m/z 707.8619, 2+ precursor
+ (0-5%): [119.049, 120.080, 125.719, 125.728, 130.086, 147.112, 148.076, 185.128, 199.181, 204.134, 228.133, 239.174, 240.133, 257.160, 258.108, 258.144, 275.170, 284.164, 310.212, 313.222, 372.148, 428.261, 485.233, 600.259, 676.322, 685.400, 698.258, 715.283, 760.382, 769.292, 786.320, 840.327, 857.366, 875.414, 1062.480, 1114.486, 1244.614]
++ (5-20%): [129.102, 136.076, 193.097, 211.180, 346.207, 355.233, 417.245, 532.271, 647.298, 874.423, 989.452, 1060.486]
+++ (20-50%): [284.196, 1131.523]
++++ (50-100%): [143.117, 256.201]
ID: (cam)-LIAADNLDDAAQK
Probability correct: 80%
Observed mass: 1413.709 Da
Fragment assignments:
147.112: y1
275.170: y2
346.207: y3
417.245: y4
532.271: y5
647.298: y6
760.382: y7
874.423: y8
989.452: y9
1060.486: y10
1131.523: y11
1244.614: y12
284.196: b2
355.233: b3
129.102: y1-H2O
130.086: y1-NH3
257.160: y2-H2O
258.144: y2-NH3
143.117: a1
256.201: a2
185.128: internal IA
228.133: internal NL
258.108: internal AAD
372.148: internal AADN

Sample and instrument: Species in the dataset: Dictyostelium discoideum and Salmonella enterica subsp. enterica serovar Typhimurium str. 14028S. Protein cleavage by trypsin. MS2 spectra: HCD, acquired on Q Exactive.